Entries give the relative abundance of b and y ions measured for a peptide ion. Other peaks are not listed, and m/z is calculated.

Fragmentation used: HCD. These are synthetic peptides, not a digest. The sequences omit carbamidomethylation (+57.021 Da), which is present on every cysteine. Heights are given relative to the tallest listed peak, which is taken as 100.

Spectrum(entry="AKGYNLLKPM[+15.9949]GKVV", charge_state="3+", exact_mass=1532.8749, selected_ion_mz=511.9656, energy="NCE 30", data={118.086: (23, "y1"), 200.139: (42, "b2"), 217.155: (21, "y2"), 257.161: (5, "b3"), 323.683: (26, "y6^2"), 324.179: (11, "b6^2"), 387.731: (6, "y7^2"), 402.271: (5, "y4"), 420.224: (13, "b4"), 500.815: (10, "y9^2"), 557.836: (15, "y10^2"), 639.368: (6, "y11^2"), 646.359: (44, "y6"), 647.351: (21, "b6"), 659.371: (35, "b12^2"), 667.879: (100, "y12^2"), 708.905: (15, "b13^2"), 760.435: (11, "b7"), 774.454: (13, "y7"), 887.538: (13, "y8"), 888.530: (10, "b8")})

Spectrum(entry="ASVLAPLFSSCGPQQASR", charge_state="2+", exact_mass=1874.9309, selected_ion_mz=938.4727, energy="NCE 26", data={175.119: (2, "y1"), 258.145: (9, "b3"), 262.151: (4, "y2"), 333.188: (5, "y3"), 371.229: (22, "b4"), 442.266: (24, "b5"), 461.247: (3, "y4"), 539.319: (2, "b6"), 612.775: (2, "y11^2"), 652.403: (3, "b7"), 686.358: (5, "y6"), 717.843: (82, "y13^2"), 743.379: (12, "y7"), 753.362: (26, "y14^2"), 799.471: (5, "b8"), 809.904: (6, "y15^2"), 859.438: (1, "y16^2"), 886.503: (2, "b9"), 903.410: (9, "y8"), 990.442: (13, "y9"), 1077.474: (25, "y10"), 1224.543: (16, "y11"), 1337.627: (4, "y12"), 1434.679: (100, "y13"), 1505.717: (13, "y14")})

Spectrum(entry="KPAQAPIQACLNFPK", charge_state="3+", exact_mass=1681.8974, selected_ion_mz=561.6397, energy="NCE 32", data={147.113: (12, "y1"), 213.129: (2, "b4^2"), 226.155: (11, "b2"), 244.166: (30, "y2"), 248.648: (7, "b5^2"), 297.174: (40, "b6^2"), 353.716: (3, "b7^2"), 389.699: (6, "y6^2"), 391.234: (12, "y3"), 417.745: (6, "b8^2"), 425.251: (7, "b4"), 453.264: (3, "b9^2"), 489.247: (3, "y8^2"), 496.288: (100, "b5"), 505.277: (19, "y4"), 533.279: (3, "b10^2"), 593.341: (12, "b6"), 618.361: (23, "y5"), 629.834: (1, "y11^2"), 706.425: (60, "b7"), 720.377: (2, "b13^2"), 778.392: (42, "y6"), 834.483: (12, "b8"), 849.429: (65, "y7"), 905.520: (8, "b9"), 977.487: (24, "y8"), 1065.551: (2, "b10"), 1090.571: (3, "y9")})

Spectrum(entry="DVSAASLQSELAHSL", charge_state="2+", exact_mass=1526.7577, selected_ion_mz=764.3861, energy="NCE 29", data={110.071: (13, "imm H"), 132.102: (7, "y1"), 215.103: (93, "b2"), 219.134: (9, "y2"), 302.135: (46, "b3"), 356.193: (70, "y3"), 373.172: (42, "b4"), 427.230: (40, "y4"), 442.727: (3, "y8^2"), 444.209: (49, "b5"), 499.269: (4, "y9^2"), 531.241: (21, "b6"), 540.314: (36, "y5"), 542.785: (3, "y10^2"), 578.304: (4, "y11^2"), 613.822: (3, "y12^2"), 644.325: (7, "b7"), 657.338: (7, "y13^2"), 669.357: (19, "y6"), 756.389: (84, "y7"), 772.384: (4, "b8"), 859.416: (4, "b9"), 884.447: (69, "y8"), 997.531: (51, "y9"), 1084.563: (100, "y10"), 1155.600: (61, "y11"), 1226.638: (18, "y12"), 1313.670: (25, "y13")})

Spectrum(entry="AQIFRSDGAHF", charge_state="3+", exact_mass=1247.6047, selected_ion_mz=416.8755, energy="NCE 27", data={166.086: (18, "y1"), 200.103: (28, "b2"), 303.145: (13, "y2"), 395.186: (6, "y7^2"), 431.204: (6, "y4"), 468.720: (32, "y8^2"), 525.262: (100, "y9^2"), 589.291: (12, "y10^2"), 633.263: (2, "y6"), 789.364: (1, "y7"), 875.437: (4, "b8")})